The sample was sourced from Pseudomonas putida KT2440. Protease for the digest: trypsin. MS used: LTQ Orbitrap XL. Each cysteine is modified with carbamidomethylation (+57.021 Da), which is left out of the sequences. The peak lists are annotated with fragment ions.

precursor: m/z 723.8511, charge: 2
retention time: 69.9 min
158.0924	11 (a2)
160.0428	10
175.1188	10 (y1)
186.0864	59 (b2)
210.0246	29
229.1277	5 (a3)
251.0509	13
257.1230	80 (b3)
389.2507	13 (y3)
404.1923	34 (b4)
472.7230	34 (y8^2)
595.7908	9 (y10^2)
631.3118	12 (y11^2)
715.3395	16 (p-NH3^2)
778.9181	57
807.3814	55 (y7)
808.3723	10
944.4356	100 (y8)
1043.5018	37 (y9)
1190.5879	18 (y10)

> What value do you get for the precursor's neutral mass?
That works out to 1445.688 Da: (m/z − 1.00728) × 2.

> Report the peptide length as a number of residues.
It contains 13 residues.

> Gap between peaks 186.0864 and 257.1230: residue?
The interval measures 71.0366 and matches alanine (A), residue mass 71.0371.

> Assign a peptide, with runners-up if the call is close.
#1 NAAFVHSSEDTLR [99%]

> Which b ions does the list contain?
b2, b3 and b4.

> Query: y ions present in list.
y1, y3, y7, y8, y9, y10 and y11.